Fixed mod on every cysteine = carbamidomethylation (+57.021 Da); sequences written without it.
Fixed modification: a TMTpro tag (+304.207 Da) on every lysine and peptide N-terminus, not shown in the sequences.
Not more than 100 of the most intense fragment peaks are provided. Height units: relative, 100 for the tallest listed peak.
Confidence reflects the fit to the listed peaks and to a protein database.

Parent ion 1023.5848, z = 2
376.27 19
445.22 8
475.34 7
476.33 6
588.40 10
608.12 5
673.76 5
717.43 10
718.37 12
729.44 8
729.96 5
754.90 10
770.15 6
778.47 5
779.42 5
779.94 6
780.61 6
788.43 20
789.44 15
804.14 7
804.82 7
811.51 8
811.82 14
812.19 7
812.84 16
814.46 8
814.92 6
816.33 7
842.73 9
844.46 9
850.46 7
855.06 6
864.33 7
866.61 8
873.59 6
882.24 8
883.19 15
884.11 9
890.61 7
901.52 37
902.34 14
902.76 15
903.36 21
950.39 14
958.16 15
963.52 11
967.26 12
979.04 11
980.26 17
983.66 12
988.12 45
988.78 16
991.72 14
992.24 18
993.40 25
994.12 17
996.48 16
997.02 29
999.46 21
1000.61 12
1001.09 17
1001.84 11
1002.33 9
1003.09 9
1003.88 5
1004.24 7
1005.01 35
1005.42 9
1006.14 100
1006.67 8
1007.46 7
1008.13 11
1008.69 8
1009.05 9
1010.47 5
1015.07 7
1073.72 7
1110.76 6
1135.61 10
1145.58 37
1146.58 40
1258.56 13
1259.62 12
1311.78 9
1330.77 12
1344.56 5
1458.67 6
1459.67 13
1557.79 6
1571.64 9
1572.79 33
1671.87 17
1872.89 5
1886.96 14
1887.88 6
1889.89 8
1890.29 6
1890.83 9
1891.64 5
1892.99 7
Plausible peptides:
1. AVLEALPAQLVEGFER 90%
Intensity explained: 18% | Backbone bonds with an ion: 6 of 15 | Measured neutral mass: 2045.155 Da
Identified fragments: 1145.58: y10, 1258.56: y11, 1458.67: y13, 729.96: y13²⁺, 1571.64: y14, 376.27: b1, 475.34: b2, 588.40: b3, 717.43: b4, 788.43: b5, 901.52: b6, 718.37: y6-H2O, 1311.78: y12-H2O, 873.59: a6, 902.34: b6+i, 1259.62: y11+i

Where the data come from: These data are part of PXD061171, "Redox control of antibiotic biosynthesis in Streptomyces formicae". Source species: Streptomyces formicae. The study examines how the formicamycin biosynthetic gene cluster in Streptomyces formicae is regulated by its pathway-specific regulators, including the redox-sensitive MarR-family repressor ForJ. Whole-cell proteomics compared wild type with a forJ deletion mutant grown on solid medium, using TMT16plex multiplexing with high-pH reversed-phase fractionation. Sample conditions: material: whole-cell biomass; medium: SFM agar; time: 5 days growth. The proteins had been digested by trypsin. Mass spectrometer Orbitrap Eclipse, fragmentation CID. Fragments were measured at unit resolution, so match them within 0.5 m/z.